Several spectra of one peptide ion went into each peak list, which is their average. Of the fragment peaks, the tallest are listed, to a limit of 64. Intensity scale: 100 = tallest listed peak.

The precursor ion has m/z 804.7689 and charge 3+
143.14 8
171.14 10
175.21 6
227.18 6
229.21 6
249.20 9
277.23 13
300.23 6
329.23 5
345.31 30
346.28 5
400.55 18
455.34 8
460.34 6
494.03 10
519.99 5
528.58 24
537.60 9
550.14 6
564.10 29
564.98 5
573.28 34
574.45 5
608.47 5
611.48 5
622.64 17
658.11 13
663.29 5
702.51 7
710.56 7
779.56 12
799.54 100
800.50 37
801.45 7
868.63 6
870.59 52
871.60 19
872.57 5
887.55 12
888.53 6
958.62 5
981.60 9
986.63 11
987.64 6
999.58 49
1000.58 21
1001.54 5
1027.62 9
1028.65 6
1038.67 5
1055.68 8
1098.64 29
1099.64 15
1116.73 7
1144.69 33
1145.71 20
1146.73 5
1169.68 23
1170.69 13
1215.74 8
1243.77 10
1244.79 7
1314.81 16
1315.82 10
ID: FEPRPFLVSAVAVEAPELDLGR [very strong, 99%]
Mods: none
Calculated mass: 2411.2849 Da
Intensity explained: 77%
Residues the ladder does not order: F1-E2, P3-L7, L20-G21
Ions assigned:
175.21	y1
345.31	y3
460.34	y4
573.28	y5
702.51	y6
799.54	y7
400.55	y7(2+)
870.59	y8
999.58	y9
1098.64	y10
1169.68	y11
277.23	b2
887.55	b7
986.63	b8
494.03	b8(2+)
537.60	b9(2+)
1144.69	b10
1243.77	b11
622.64	b11(2+)
1314.81	b12
658.11	b12(2+)
981.60	y9-18
1055.68	b9-18
249.20	a2
958.62	a8
1116.73	a10
574.45	y5 M+1
800.50	y7 M+1
871.60	y8 M+1
888.53	b7 M+1
987.64	b8 M+1
1000.58	y9 M+1
1099.64	y10 M+1
1145.71	b10 M+1
1170.69	y11 M+1
1244.79	b11 M+1
1315.82	b12 M+1

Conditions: Source organism: Zea mays. Peptide fragmentation: HCD. MS2 resolution: low (0.5 m/z tolerance).